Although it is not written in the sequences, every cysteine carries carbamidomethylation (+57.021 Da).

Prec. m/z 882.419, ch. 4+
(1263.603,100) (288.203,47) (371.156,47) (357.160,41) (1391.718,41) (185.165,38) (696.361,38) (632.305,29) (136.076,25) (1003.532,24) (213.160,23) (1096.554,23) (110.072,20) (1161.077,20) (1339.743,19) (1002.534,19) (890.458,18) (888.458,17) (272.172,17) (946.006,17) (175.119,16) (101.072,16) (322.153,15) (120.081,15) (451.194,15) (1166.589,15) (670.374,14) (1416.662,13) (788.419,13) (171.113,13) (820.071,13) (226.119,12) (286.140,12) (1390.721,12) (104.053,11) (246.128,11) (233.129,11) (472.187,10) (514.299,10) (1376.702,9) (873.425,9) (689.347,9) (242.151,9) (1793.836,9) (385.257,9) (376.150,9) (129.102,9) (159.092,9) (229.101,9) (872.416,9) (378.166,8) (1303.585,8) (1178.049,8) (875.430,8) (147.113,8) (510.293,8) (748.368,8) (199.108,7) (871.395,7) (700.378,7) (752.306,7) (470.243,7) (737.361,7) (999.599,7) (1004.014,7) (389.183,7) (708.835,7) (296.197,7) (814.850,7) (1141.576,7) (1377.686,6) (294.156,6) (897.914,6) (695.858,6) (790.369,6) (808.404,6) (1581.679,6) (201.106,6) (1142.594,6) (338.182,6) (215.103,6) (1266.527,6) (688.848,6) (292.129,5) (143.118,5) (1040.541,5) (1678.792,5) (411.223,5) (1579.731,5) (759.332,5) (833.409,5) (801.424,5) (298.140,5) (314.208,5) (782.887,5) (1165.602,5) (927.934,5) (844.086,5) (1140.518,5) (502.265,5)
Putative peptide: VIESVSSDGHEYIYVDPMQLPYDSTWELPR via the M+1 peak, probability 0.90
Matched intensity: 41%
Protein's organism: Homo sapiens
Order not fixed by the main ion series: V1-I2, E3-E11, P17-Q19, P21-D23
Identified fragments: imm. Q (101.072), imm. M (104.053), imm. H (110.072), imm. Y (136.076), imm. W (159.092), y1+ (175.119), a2+ (185.165), b2+ (213.160), y2+ (272.172), a3+ (314.208), internal PMQ (357.160), internal PYD (376.150), internal YVD (378.166), y3+ (385.257), b4-H2O+ (411.223), internal PMQL (470.243), internal DPMQ (472.187), internal QLPY (502.265), b5-H2O+ (510.293), y4+ (514.299), y10++ (632.305), y11++ (688.848), y11++ iso1 (689.347), y5+ (700.378), b13++ (708.835), b14++ (790.369), y6+ (801.424), y7+ (888.458), b11+ (1140.518), y10+ (1263.603), b12+ (1303.585), b13+ (1416.662), b14+ (1579.731), b15+ (1678.792), b16+ (1793.836)

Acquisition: Sample: Homo sapiens. Experimental condition: material: kidney tissue; method: LC-MS/MS, Q Exactive HF. Digestion of the proteins employed trypsin. The data were collected using HCD fragmentation.